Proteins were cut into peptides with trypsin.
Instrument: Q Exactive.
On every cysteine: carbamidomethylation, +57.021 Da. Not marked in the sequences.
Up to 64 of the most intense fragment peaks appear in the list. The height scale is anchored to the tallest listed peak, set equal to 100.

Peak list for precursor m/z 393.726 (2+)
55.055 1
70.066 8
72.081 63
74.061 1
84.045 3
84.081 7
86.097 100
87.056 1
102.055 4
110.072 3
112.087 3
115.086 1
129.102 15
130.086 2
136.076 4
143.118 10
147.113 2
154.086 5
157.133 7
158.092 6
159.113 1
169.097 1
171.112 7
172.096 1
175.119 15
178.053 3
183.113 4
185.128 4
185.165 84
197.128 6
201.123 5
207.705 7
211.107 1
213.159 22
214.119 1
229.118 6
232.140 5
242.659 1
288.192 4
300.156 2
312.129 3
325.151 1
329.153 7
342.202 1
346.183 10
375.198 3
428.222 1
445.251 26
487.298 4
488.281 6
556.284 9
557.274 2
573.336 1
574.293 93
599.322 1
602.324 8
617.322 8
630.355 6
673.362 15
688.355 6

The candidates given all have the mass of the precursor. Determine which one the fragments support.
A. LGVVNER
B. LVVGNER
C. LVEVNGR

The answer is C, LVEVNGR.

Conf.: confident, 99%
What each peak is: 175.119 [y1] | 232.140 [y2] | 346.183 [y3] | 445.251 [y4] | 574.293 [y5] | 673.362 [y6] | 213.159 [b2] | 342.202 [b3] | 158.092 [y1-NH3] | 329.153 [y3-NH3] | 428.222 [y4-NH3] | 556.284 [y5-H2O] | 185.165 [a2] | 201.123 [int VE-CO] | 211.107 [int VE-H2O] | 214.119 [int VN] | 229.118 [int VE] | 72.081 [imm(V)] | 84.045 [imm(E-H2O)] | 86.097 [imm(L/I)] | 87.056 [imm(N)] | 102.055 [imm(E)] | 112.087 [imm(R-NH3)]